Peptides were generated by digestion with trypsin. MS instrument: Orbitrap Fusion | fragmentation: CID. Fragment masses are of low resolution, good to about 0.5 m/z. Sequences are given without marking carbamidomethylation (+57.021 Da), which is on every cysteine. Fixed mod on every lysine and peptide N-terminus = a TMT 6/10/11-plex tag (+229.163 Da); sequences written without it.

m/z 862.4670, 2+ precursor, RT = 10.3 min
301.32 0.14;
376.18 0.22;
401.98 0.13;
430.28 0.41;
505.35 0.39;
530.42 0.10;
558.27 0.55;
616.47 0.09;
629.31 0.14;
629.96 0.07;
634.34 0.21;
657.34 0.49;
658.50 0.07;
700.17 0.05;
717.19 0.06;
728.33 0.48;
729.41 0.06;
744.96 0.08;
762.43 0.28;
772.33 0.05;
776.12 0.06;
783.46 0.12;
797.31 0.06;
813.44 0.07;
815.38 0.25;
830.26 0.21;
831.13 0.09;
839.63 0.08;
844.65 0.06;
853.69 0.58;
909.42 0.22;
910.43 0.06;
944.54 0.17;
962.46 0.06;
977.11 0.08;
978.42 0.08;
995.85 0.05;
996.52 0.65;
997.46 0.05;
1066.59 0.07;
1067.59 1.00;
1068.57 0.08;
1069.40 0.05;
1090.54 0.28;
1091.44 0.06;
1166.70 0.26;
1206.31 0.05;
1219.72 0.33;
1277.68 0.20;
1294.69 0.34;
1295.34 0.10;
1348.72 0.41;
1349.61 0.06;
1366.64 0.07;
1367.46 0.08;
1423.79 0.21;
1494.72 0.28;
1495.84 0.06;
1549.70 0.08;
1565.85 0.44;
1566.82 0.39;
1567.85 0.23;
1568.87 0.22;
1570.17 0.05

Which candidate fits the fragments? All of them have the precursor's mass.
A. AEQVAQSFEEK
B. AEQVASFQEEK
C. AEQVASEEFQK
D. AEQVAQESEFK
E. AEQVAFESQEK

AEQVASFQEEK, choice B. Per candidate, the matched b and y ions number 16 for A, 20 for B, 15 for C, 12 for D and 15 for E.

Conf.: secure
Labelled peaks:
301.32 → b1
376.18 → y1
430.28 → b2
505.35 → y2
530.42 → a3
558.27 → b3
629.31 → a4
634.34 → y3
657.34 → b4
658.50 → b4 M+1
728.33 → b5
729.41 → b5 M+1
762.43 → y4
797.31 → b6-H2O
815.38 → b6
853.69 → precursor-H2O²⁺
909.42 → y5
910.43 → y5 M+1
944.54 → b7-H2O
962.46 → b7
978.42 → y6-H2O
996.52 → y6
997.46 → y6 M+1
1067.59 → y7
1068.57 → y7 M+1
1090.54 → b8
1091.44 → b8 M+1
1166.70 → y8
1219.72 → b9
1277.68 → y9-NH3
1294.69 → y9
1348.72 → b10
1349.61 → b10 M+1
1423.79 → y10